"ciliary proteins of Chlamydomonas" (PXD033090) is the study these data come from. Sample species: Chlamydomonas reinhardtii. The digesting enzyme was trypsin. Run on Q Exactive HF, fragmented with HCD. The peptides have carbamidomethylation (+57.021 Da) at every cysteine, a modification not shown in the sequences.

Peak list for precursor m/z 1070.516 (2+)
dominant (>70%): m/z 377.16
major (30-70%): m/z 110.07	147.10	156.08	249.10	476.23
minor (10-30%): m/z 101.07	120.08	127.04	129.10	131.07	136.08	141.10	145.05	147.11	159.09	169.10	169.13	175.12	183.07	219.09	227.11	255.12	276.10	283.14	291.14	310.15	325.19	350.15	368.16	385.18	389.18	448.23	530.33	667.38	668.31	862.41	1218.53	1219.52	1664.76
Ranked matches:
* (pyro)-QHQVFDSDSFGELHGALAAK (fairly high)
Theoretical neutral mass: 2139.0021 Da
Backbone bonds with an ion: 6 of 19
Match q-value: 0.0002
Precursor neutral mass: 2139.017 Da
Ions assigned:
147.11: y1 +K
530.33: y6
667.38: y7 +H
1664.76: y16
249.10: b2 +(pyro)-QH
377.16: b3 +Q
476.23: b4 +V
129.10: y1-H2O
448.23: a4
101.07: imm(Q)
110.07: imm(H)
120.08: imm(F)